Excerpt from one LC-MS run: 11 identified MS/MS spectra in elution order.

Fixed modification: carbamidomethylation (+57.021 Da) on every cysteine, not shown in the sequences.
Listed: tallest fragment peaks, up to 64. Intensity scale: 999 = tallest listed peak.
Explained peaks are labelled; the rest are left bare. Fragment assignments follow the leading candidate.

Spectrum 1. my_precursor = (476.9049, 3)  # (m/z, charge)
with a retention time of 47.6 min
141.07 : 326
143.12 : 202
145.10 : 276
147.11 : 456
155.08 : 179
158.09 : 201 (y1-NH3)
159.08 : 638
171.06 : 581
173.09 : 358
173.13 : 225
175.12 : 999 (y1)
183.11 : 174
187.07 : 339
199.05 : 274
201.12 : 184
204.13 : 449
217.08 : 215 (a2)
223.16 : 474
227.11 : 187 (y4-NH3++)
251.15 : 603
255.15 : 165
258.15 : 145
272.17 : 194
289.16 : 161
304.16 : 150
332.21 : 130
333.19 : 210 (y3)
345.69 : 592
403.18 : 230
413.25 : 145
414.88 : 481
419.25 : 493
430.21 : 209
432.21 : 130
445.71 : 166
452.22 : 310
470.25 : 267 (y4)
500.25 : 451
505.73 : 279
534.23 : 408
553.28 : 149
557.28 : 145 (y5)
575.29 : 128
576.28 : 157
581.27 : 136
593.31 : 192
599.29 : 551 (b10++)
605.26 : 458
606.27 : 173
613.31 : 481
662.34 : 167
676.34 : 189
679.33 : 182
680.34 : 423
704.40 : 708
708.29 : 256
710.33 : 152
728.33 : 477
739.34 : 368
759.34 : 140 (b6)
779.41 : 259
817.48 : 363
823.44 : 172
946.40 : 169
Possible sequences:
#1 DEFRPNLSHTGR (confidence 99%)
Chemical formula: C60H93N21O20; Precursor mass error: +1.6 ppm; Share of listed intensity explained: 15%; Bond coverage: 6 of 11; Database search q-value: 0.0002; Order not fixed by the main ion series: D1-N6

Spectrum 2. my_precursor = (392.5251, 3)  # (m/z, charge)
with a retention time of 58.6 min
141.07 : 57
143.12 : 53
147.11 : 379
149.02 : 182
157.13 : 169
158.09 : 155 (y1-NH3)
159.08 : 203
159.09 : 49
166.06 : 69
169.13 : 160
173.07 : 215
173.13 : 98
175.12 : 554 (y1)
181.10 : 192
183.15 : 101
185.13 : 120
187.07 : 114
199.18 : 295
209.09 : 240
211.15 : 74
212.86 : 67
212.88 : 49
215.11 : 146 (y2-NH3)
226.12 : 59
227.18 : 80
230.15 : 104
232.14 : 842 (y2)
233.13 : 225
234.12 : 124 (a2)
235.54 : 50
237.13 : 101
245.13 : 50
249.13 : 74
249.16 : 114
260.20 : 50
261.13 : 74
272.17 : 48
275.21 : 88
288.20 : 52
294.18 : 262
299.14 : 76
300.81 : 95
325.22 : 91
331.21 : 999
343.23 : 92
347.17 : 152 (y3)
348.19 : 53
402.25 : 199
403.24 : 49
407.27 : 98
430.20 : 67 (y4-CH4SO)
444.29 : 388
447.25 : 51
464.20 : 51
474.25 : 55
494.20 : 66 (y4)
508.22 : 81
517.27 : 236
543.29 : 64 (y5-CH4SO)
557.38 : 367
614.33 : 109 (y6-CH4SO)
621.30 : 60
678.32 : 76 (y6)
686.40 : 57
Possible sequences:
#1 NFVHALM[Oxidation]DGR (confidence 98%)
Chemical formula: C50H78N16O15S; Precursor mass error: -1.6 ppm; Share of listed intensity explained: 24%; Bond coverage: 5 of 9; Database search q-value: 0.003; Order not fixed by the main ion series: N1-H4, A5-L6

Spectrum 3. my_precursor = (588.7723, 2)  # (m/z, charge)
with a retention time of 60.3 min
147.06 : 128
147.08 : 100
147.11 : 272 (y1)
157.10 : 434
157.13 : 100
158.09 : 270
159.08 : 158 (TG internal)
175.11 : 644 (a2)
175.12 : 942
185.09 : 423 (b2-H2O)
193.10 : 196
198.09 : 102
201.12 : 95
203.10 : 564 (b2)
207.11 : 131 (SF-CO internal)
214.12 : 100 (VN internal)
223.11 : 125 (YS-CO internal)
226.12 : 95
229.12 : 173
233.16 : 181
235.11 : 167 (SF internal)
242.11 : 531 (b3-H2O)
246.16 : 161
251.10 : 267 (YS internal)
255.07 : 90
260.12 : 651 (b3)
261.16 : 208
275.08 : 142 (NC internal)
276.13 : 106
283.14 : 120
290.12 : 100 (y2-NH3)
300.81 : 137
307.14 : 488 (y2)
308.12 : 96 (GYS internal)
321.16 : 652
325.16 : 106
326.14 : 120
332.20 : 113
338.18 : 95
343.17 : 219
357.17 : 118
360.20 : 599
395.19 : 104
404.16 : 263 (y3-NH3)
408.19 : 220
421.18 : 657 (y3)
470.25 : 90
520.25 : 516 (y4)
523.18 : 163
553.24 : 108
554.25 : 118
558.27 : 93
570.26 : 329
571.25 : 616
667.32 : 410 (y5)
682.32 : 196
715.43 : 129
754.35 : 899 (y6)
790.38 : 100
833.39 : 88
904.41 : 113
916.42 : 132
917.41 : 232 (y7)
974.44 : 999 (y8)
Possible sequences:
#1 TTGYSFVNCK (confidence 99%)
Chemical formula: C51H77N13O17S; Precursor mass error: +1.6 ppm; Share of listed intensity explained: 52%; Bond coverage: 8 of 9; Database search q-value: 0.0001; Order not fixed by the main ion series: none

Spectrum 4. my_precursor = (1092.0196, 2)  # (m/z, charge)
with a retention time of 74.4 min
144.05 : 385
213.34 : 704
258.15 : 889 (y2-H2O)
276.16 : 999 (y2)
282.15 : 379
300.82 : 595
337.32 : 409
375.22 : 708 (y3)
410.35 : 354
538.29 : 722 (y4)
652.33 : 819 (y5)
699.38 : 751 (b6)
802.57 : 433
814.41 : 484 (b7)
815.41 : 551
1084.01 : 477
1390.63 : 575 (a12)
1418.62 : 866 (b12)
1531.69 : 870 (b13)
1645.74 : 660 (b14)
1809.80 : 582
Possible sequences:
#1 KLRGEDDESECVINYVEK (confidence 90%)
Chemical formula: C91H147N25O35S; Precursor mass error: +1.6 ppm; Share of listed intensity explained: 63%; Bond coverage: 7 of 17; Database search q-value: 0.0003; Order not fixed by the main ion series: K1-D6, E8-V12, E17-K18

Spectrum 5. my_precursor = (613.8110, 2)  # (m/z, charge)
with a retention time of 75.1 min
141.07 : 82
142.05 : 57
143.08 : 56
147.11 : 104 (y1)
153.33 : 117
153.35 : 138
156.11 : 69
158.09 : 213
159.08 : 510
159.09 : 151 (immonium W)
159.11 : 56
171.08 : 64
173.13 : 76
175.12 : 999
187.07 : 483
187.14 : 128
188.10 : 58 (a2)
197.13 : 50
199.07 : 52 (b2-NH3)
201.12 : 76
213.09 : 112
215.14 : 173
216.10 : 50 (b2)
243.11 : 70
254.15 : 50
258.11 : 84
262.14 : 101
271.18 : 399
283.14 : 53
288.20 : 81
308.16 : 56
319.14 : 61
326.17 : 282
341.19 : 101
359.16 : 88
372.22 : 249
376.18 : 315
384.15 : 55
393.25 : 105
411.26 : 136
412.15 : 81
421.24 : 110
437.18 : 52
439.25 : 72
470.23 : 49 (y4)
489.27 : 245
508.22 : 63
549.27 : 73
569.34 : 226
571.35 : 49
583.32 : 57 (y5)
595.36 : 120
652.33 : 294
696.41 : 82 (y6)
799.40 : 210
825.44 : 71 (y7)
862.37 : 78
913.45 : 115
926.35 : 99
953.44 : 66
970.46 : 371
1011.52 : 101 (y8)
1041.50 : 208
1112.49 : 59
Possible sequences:
#1 NTWEILEHGK (confidence 90%)
Chemical formula: C55H83N15O17; Precursor mass error: -1.4 ppm; Share of listed intensity explained: 9%; Bond coverage: 6 of 9; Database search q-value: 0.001; Order not fixed by the main ion series: N1-T2, E7-G9

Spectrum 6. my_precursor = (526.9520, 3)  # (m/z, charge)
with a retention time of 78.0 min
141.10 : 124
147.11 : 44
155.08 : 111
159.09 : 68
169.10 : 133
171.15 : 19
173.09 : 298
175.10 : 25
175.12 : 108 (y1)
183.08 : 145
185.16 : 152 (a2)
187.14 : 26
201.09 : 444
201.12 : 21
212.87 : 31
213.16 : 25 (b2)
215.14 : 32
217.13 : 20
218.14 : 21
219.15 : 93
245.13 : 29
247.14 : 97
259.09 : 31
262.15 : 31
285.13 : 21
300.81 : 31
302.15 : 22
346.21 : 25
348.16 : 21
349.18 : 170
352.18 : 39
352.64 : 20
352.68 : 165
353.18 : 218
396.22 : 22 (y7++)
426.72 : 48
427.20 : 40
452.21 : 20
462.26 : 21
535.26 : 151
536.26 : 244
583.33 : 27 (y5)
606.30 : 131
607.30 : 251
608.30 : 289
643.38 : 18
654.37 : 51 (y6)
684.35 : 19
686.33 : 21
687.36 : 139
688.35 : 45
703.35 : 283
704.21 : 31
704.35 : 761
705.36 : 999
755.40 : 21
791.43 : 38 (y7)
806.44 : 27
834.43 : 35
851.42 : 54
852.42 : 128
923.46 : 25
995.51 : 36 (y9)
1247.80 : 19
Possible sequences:
#1 VIEEIGFHASLAHR (confidence 90%)
Chemical formula: C71H111N21O20; Precursor mass error: +1.7 ppm; Share of listed intensity explained: 7%; Bond coverage: 6 of 13; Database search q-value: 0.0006; Order not fixed by the main ion series: V1-I2, E3-I5, G6-F7, S10-H13
Likely co-fragmented peptide: EAFPAWSSR, 2+, precursor 525.75. Ions: b2 201.09 | y2 262.15 | b3 348.16 | y3 349.18 | y4 535.26 | y5 606.30 | y6 703.35

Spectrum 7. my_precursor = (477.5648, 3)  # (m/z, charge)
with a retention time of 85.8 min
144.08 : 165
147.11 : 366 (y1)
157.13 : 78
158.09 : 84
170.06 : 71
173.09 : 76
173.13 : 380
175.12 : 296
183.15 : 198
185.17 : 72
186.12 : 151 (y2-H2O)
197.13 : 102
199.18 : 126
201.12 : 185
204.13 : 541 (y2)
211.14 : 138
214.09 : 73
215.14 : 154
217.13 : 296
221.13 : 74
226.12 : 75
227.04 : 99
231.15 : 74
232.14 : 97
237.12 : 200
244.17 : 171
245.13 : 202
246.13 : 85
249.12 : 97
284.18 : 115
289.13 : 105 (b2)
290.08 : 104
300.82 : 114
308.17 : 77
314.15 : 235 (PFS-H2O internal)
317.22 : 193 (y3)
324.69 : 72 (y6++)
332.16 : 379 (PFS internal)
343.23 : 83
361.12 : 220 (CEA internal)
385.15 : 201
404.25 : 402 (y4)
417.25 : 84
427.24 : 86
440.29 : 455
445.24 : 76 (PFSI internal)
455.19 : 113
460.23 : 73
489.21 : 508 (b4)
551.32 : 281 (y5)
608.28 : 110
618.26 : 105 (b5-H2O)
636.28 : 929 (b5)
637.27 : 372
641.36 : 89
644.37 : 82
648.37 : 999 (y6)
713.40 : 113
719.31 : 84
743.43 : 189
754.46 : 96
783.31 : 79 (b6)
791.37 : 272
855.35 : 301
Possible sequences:
#1 KCEAFM[Oxidation]PFSIGK (confidence 99%)
Chemical formula: C64H99N15O18S2; Precursor mass error: -0.6 ppm; Share of listed intensity explained: 45%; Bond coverage: 9 of 11; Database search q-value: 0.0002; Order not fixed by the main ion series: K1-C2, E3-A4

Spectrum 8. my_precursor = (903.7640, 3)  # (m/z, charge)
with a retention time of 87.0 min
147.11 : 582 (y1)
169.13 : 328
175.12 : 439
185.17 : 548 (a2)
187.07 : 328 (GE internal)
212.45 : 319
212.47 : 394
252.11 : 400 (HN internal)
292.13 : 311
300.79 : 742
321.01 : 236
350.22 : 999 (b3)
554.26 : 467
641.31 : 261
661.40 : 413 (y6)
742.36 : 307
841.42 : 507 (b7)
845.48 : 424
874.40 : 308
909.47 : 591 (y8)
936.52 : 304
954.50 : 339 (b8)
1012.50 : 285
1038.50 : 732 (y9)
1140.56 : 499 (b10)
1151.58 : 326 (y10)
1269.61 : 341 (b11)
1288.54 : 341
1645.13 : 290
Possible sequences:
#1 VIHNEFTLGEECELETM[Oxidation]TGEKVK (confidence 90%)
Chemical formula: C115H185N29O42S2; Precursor mass error: +1.0 ppm; Share of listed intensity explained: 53%; Bond coverage: 10 of 22; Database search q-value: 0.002; Order not fixed by the main ion series: V1-H3, N4-T7, G9-E10, C12-E13, T16-M17, T18-V22

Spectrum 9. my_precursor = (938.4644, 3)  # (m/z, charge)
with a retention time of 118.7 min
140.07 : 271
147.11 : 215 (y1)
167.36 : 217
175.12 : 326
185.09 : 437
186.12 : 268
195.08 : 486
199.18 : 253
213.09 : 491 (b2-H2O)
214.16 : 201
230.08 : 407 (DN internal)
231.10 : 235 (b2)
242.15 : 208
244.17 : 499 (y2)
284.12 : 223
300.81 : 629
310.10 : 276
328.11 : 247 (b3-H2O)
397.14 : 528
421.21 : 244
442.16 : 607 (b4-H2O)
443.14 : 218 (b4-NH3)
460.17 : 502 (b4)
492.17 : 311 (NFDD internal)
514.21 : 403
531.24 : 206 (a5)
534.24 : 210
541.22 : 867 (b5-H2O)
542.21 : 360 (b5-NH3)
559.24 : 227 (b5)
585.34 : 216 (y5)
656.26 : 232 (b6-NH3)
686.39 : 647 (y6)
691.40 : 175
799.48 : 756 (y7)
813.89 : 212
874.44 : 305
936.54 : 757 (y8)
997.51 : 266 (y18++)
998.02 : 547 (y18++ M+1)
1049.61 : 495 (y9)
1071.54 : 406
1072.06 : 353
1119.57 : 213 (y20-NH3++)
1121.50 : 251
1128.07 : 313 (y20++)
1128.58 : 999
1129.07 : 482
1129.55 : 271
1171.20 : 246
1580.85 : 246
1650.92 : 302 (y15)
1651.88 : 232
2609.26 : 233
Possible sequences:
#1 ETDNVNFDDIASSENLLHLTANRPK (confidence 99%)
Chemical formula: C119H189N35O44; Precursor mass error: +3.1 ppm; Share of listed intensity explained: 51%; Bond coverage: 12 of 24; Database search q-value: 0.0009; Order not fixed by the main ion series: E1-T2, D3-N4, N6-F7, D8-I10, A11-L16, A21-R23

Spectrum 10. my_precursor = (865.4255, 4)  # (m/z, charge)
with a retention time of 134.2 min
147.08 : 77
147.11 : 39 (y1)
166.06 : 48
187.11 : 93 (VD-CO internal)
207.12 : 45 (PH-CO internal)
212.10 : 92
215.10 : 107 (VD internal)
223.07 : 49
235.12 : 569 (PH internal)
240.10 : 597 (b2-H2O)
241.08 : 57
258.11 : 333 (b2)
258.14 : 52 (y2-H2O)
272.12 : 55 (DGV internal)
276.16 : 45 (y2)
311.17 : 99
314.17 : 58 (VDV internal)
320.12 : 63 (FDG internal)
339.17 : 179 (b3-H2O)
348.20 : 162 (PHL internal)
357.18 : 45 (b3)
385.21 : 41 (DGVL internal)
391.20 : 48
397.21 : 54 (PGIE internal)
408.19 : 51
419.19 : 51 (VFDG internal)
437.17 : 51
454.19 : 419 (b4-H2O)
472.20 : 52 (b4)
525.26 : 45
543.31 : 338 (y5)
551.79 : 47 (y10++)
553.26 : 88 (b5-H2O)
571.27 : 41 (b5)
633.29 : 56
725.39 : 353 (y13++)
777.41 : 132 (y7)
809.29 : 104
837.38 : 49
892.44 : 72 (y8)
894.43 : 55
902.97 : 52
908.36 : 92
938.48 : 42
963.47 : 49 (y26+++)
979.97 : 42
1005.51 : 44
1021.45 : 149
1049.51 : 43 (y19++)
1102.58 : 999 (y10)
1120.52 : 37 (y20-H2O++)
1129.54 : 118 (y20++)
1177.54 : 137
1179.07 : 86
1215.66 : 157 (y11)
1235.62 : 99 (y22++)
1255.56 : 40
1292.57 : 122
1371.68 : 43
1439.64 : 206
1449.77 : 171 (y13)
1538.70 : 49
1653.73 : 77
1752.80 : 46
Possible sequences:
#1 EQVDVFDGVLVCTGHHTDPHLPLDSFPGIEK (confidence 99%)
Chemical formula: C154H232N40O49S; Precursor mass error: +3.4 ppm; Share of listed intensity explained: 73%; Bond coverage: 15 of 30; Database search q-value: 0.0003; Order not fixed by the main ion series: E1-Q2, F6-V9, L10-V11, T13-D18, P19-H20, P22-L23, S25-F26, P27-I29

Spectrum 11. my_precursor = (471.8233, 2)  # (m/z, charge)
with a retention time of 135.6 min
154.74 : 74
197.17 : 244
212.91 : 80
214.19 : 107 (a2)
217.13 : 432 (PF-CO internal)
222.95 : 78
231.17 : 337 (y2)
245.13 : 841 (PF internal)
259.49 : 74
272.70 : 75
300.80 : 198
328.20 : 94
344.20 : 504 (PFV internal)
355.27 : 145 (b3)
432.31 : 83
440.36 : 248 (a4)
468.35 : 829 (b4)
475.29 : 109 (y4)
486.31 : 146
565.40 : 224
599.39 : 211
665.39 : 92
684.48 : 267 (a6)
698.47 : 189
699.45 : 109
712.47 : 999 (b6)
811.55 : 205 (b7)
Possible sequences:
#1 KILIPFVL (confidence 99%)
Chemical formula: C49H83N9O9; Precursor mass error: +0.7 ppm; Share of listed intensity explained: 72%; Bond coverage: 4 of 7; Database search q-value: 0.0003; Order not fixed by the main ion series: K1-L3, P5-F6

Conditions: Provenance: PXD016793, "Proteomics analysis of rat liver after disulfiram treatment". Species of origin: Rattus norvegicus. Sample details: strain: Sprague-Dawley; material: liver; treatment: none (standard diet alone); dose: 0 mg/kg body weight; medium: standard diet; time: 12 weeks. Cleavage enzyme: trypsin. Run on Q Exactive, fragmented with HCD.